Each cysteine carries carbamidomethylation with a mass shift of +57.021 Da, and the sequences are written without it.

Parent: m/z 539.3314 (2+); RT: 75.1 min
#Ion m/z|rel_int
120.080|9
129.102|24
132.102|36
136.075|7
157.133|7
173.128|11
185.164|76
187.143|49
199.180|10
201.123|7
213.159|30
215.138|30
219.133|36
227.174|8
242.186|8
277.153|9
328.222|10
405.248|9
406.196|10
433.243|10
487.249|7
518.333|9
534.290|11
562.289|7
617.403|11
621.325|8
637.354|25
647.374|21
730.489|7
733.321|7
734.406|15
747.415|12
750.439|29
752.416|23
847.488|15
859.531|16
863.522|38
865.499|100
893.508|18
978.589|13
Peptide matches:
#1 VIIKYLESL [99%]
Elemental formula: C52H88N10O14 | Calculated monoisotopic mass: 1076.6481 Da | Mass error: +0.1 ppm | Explained intensity: 59% | Protein: Sorting nexin-2 (SNX2, O60749) | Residues: 489-497 | Observed mass: 1076.648 Da
Interpreted peaks: [(132.102, "y1"), (219.133, "y2"), (752.416, "y6"), (865.499, "y7"), (978.589, "y8"), (213.159, "b2"), (617.403, "b5"), (730.489, "b6"), (859.531, "b7"), (201.123, "y2-H2O"), (734.406, "y6-H2O"), (847.488, "y7-H2O"), (185.164, "a2"), (199.180, "internal-II-CO"), (227.174, "internal-II"), (242.186, "internal-IK"), (277.153, "internal-YL"), (405.248, "internal-IKY"), (406.196, "internal-YLE"), (518.333, "internal-IIKY"), (534.290, "internal-KYLE"), (136.075, "immonium Y")]

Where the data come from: Conditions of this sample: organism: Homo sapiens infected with Mycobacterium bovis BCG; strain: THP-1; material: macrophage-like cells (PMA-differentiated); treatment: infection with BCG-GFP; extract: HLA class I-bound peptides (W6/32 immunoprecipitation); fraction: pooled odd HPLC fractions. No protease was used to prepare these peptides. Recorded on Orbitrap Fusion Lumos.